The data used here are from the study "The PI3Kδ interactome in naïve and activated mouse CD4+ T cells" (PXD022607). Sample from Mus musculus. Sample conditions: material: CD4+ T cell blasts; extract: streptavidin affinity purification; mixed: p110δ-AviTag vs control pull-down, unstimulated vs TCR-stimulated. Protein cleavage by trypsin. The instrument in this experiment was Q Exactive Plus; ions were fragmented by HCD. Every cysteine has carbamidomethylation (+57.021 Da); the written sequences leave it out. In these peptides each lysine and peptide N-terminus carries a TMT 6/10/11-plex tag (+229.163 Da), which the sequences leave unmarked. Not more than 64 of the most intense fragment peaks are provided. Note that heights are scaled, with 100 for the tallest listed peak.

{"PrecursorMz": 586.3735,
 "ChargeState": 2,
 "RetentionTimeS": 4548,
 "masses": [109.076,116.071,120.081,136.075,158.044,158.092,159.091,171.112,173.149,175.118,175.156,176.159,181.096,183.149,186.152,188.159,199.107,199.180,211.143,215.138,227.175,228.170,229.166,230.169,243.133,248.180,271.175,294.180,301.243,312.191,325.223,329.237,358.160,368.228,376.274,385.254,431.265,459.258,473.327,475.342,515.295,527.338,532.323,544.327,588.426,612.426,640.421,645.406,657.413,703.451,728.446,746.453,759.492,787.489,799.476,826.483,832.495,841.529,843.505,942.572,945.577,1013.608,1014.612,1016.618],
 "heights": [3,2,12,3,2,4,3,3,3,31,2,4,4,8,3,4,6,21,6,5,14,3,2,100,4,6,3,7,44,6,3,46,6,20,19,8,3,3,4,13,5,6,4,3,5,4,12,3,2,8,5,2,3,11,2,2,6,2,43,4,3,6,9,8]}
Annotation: 175.118 (y1); 385.254 (y3); 532.323 (y4); 645.406 (y5); 746.453 (y6); 843.505 (y7); 329.237 (b1); 527.338 (b3); 640.421 (b4); 787.489 (b5); 158.092 (y1-NH3); 271.175 (y2-NH3); 368.228 (y3-NH3); 515.295 (y4-NH3); 728.446 (y6-H2O); 826.483 (y7-NH3); 301.243 (a1); 612.426 (a4); 759.492 (a5); 171.112 (PT-CO internal); 181.096 (PT-H2O internal); 183.149 (PL-CO internal); 199.107 (PT internal); 211.143 (PL internal); 215.138 (TI internal); 294.180 (PTI-H2O internal); 312.191 (PTI internal); 459.258 (PTIF internal); 120.081 (immonium F); 230.169 (cleaved tag)
Candidate peptides:
* VPTIFPLR (99%)
Elemental formula: C54[13C]4H95N12[15N]O12
Theoretical neutral mass: 1170.7328 Da
Precursor mass error: -0.3 ppm
Share of listed intensity explained: 69%
Backbone bonds with an ion: 6 of 7
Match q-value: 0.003
Measured neutral mass: 1170.732 Da